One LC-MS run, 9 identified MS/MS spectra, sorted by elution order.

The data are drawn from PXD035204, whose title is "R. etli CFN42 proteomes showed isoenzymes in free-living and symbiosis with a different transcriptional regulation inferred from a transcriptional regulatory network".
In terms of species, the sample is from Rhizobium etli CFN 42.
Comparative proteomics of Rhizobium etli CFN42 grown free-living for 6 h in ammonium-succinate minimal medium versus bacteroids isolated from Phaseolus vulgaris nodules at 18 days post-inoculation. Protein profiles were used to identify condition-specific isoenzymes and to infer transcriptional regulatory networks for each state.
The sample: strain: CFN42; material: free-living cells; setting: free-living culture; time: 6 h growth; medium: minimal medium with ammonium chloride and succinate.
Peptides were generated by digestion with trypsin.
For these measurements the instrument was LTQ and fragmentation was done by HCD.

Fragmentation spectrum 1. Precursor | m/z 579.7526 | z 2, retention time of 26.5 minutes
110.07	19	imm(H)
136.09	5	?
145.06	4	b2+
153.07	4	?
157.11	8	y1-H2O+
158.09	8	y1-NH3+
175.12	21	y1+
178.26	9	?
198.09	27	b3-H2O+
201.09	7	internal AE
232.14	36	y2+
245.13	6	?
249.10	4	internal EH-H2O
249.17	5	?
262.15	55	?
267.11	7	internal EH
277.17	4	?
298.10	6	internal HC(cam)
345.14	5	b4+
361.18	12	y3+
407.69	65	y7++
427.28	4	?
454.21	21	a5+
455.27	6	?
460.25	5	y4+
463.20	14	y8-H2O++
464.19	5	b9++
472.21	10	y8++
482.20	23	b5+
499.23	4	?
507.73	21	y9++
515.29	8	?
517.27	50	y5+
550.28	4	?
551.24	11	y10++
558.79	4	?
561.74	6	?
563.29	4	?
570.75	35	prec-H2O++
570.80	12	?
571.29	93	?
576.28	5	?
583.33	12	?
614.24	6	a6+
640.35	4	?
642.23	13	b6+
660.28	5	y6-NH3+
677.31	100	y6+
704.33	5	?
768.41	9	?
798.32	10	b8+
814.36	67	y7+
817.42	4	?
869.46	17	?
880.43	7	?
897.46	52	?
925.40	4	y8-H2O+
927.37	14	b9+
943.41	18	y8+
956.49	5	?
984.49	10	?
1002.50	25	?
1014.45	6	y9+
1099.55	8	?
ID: GSAEHC(cam)GVEGR (confident)
Calculated mass: 1157.4884 Da
Precursor mass error: +2.0 ppm
Matched intensity: 63%
Further peaks fit a co-eluting peptide: RGQIQGQESR [z=2] - 262.15 y2+, 455.27 b4+, 576.28 y5+, 583.33 b5+, 640.35 b6+, 704.33 y6+, 768.41 b7+, 817.42 y7+, 897.46 b8+, 984.49 b9+, 1002.50 y9+

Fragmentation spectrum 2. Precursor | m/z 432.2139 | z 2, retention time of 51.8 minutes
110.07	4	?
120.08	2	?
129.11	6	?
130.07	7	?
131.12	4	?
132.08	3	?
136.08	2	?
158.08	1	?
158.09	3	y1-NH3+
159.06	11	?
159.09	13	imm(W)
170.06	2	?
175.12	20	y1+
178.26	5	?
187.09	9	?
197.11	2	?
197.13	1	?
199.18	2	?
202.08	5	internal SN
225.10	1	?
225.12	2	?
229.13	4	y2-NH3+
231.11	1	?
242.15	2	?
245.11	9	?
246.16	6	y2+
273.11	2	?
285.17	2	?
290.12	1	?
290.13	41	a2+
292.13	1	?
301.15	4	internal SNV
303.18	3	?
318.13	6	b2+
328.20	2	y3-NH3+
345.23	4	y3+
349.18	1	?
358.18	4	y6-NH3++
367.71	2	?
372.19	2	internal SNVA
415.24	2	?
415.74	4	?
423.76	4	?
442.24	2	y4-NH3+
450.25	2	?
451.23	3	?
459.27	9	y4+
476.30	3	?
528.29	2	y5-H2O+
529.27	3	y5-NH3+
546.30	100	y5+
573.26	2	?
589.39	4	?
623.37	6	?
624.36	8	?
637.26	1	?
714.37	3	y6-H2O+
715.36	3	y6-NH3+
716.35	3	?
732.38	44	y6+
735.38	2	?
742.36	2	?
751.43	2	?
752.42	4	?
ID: MWSNVAR (confident)
Calculated mass: 862.4120 Da
Precursor mass error: +1.5 ppm
Matched intensity: 66%

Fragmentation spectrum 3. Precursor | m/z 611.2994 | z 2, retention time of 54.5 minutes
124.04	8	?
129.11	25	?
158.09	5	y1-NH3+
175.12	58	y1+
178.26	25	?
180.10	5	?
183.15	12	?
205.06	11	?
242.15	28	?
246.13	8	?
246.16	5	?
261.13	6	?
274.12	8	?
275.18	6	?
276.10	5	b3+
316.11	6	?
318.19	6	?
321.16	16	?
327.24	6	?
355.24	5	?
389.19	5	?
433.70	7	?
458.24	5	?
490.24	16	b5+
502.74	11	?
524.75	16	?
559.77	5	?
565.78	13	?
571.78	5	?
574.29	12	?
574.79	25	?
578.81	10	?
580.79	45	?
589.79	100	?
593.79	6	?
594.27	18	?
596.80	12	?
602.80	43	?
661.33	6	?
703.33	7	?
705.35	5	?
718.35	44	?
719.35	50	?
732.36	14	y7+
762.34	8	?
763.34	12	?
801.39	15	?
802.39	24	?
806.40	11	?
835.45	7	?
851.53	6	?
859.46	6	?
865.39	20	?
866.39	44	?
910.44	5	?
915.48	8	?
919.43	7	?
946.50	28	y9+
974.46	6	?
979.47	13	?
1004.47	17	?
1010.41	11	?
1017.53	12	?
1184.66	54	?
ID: AGM(ox)TITAVGNDR (probable)
Calculated mass: 1220.5819 Da
Precursor mass error: +1.9 ppm
Matched intensity: 12%

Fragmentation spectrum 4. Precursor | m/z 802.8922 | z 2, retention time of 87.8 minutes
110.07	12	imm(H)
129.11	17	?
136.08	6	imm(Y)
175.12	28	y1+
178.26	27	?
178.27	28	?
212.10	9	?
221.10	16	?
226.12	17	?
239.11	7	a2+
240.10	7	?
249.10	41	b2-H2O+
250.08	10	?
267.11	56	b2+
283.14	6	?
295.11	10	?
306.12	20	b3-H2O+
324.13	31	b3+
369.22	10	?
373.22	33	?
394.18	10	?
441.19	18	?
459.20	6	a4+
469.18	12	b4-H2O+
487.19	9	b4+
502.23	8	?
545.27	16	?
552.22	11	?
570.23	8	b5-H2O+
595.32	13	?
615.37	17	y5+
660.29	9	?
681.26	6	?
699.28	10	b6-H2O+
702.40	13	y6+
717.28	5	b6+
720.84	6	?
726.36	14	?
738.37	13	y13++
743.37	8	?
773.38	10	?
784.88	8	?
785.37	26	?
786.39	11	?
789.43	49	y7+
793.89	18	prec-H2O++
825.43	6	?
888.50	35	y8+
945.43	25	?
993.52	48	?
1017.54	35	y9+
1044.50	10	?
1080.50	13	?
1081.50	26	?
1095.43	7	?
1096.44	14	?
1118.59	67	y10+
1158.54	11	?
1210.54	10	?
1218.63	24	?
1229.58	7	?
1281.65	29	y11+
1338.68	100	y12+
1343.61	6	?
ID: EHGYTEVSSPLMVR (confident)
Calculated mass: 1603.7664 Da
Precursor mass error: +2.1 ppm
Matched intensity: 52%
Further peaks fit a co-eluting peptide: YPNANVGDLDGDPTR [z=2] - 373.22 y3+, 545.27 y5+, 660.29 y6+, 773.38 y7+, 945.43 y9+, 1044.50 y10+, 1158.54 y11+, 1229.58 y12+

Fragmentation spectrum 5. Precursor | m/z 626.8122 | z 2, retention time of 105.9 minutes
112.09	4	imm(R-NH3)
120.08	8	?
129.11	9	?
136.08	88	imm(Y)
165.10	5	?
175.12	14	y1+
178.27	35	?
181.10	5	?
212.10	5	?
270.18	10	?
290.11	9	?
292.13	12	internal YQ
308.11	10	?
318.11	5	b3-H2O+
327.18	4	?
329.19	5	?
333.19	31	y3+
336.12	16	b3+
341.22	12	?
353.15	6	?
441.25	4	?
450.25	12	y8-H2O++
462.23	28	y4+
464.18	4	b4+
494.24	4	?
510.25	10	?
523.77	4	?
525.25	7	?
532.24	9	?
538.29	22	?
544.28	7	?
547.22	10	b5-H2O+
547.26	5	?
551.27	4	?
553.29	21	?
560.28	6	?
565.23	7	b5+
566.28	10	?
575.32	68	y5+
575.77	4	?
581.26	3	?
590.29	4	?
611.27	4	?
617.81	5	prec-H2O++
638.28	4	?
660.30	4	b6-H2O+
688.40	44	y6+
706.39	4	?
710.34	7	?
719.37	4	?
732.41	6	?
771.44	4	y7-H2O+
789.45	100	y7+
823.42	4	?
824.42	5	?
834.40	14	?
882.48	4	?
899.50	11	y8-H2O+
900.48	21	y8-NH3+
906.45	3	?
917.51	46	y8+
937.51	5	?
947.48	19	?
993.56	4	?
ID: DGYQTILEGTR (confident)
Calculated mass: 1251.6095 Da
Precursor mass error: +0.3 ppm
Matched intensity: 62%

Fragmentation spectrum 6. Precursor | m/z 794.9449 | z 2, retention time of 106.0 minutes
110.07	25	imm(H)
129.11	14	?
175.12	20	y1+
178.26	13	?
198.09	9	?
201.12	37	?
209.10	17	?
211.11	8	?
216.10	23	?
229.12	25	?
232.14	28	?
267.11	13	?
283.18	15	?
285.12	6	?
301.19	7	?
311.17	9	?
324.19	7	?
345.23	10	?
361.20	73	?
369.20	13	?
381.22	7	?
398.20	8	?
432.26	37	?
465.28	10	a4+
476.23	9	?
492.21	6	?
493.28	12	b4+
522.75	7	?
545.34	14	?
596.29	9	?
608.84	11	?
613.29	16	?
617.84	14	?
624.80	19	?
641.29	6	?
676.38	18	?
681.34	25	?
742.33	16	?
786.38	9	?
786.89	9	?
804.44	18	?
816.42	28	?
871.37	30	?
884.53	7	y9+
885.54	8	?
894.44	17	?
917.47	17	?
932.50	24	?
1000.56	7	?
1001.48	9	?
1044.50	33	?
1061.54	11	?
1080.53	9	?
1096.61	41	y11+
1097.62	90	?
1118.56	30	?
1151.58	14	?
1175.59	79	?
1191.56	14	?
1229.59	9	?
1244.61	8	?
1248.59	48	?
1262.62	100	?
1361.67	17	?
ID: LLEHPDVQAIGLGAR (probable)
Calculated mass: 1587.8733 Da
Precursor mass error: +1.2 ppm
Matched intensity: 9%

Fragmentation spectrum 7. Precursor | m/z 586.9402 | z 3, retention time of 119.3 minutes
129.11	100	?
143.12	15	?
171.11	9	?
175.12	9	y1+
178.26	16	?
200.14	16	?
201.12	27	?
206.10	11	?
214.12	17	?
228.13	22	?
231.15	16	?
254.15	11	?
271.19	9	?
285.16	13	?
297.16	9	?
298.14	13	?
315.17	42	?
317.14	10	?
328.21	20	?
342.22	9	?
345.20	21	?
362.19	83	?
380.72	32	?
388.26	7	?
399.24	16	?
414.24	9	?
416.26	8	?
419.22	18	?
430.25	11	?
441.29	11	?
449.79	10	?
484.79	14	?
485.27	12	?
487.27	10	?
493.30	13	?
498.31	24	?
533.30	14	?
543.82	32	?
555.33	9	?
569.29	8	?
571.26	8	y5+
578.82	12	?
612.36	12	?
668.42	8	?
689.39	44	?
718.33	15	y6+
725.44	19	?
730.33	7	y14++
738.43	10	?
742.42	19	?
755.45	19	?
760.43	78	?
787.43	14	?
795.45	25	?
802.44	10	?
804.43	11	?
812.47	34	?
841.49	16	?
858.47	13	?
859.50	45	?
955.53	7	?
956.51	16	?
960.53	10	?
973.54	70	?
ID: EGIGDDLGNGLFDSHGR (probable)
Calculated mass: 1757.7969 Da
Precursor mass error: +1.1 ppm
Matched intensity: 3%

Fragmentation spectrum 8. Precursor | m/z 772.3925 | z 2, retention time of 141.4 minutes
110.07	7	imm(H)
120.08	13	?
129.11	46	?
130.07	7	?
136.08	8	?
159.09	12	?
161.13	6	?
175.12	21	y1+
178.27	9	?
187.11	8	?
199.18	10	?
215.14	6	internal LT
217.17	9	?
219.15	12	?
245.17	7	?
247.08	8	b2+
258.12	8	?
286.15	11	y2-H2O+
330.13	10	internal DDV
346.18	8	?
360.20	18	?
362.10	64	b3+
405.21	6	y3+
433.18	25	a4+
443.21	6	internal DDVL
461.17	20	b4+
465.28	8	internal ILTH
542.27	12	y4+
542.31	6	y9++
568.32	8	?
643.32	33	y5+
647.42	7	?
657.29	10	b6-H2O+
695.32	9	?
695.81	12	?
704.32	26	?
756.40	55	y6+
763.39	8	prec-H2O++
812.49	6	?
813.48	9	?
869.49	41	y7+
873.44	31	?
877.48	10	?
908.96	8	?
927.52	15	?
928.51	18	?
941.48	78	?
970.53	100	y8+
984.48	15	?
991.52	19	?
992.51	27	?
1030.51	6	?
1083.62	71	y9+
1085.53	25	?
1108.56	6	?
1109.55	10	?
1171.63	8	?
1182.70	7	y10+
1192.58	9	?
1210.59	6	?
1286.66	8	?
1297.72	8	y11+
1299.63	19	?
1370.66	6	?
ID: MDDVLTILTHTER (confident)
Calculated mass: 1542.7712 Da
Precursor mass error: -0.5 ppm
Matched intensity: 48%

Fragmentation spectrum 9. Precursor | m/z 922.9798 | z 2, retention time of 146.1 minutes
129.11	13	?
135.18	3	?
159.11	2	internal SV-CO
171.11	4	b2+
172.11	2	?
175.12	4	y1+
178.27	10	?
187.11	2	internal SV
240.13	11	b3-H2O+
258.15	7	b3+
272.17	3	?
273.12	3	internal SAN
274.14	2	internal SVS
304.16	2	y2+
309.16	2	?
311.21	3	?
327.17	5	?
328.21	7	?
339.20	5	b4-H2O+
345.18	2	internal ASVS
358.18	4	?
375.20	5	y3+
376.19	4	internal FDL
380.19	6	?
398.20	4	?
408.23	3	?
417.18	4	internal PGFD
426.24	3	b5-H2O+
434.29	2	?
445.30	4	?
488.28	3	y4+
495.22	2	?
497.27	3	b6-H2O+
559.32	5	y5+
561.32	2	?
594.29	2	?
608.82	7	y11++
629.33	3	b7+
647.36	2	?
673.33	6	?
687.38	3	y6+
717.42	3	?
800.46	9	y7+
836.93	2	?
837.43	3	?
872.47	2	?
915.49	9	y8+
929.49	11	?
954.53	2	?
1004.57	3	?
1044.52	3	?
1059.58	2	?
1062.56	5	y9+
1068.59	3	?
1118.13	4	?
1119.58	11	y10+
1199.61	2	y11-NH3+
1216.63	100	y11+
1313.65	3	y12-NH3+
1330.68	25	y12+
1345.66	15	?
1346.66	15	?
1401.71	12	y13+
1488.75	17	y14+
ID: VASVSANPGFDLQALAER (confident)
Calculated mass: 1843.9428 Da
Precursor mass error: +1.2 ppm
Matched intensity: 64%